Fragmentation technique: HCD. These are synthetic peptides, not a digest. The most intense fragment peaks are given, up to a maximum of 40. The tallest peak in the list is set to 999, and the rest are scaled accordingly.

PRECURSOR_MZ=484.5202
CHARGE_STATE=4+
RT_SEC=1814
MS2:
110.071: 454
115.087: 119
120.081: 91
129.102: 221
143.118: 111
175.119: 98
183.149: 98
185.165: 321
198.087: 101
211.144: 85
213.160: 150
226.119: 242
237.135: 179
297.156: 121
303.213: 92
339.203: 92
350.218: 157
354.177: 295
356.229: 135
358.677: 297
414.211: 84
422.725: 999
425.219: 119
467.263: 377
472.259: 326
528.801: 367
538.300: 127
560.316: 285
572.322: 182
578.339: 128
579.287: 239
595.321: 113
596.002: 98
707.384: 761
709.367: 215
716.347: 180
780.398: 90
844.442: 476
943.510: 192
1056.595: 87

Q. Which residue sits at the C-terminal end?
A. Lysine, written K.

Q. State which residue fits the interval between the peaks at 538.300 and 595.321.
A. The gap amounts to 57.021; the matching residue is glycine (G) at residue mass 57.021.

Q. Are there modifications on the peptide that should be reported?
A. None to report.

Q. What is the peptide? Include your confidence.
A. LPQQAGNAVIVHFQERK, probability 0.98

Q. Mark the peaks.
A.
m/z 422.73: y6^2
m/z 707.38: y5
m/z 844.44: y6
m/z 110.07: imm. H
m/z 467.26: b4
m/z 528.80: y8^2
m/z 472.26: y7^2
m/z 185.17: internal VI-CO
m/z 354.18: internal PQQ
m/z 560.32: y4
m/z 226.12: internal PQ
m/z 129.10: y1-H2O
m/z 709.37: b7
m/z 943.51: y7
m/z 237.14: internal VH
m/z 350.22: internal IVH
m/z 213.16: internal VI
m/z 578.34: y9^2
m/z 538.30: b5
m/z 595.32: b6
m/z 183.15: a2
m/z 303.21: y2
m/z 339.20: b3
m/z 120.08: imm. F
m/z 780.40: b8
m/z 1056.60: y8
m/z 211.14: b2
m/z 414.21: y6-NH3^2

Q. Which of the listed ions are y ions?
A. y2, y4, y5, y6, y7, y8 and y9.

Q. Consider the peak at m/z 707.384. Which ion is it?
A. Ion: y5. m/z: 707.384. Corresponds to the last 5 residues (FQERK), charge 1+.

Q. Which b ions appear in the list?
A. b2, b3, b4, b5, b6, b7 and b8.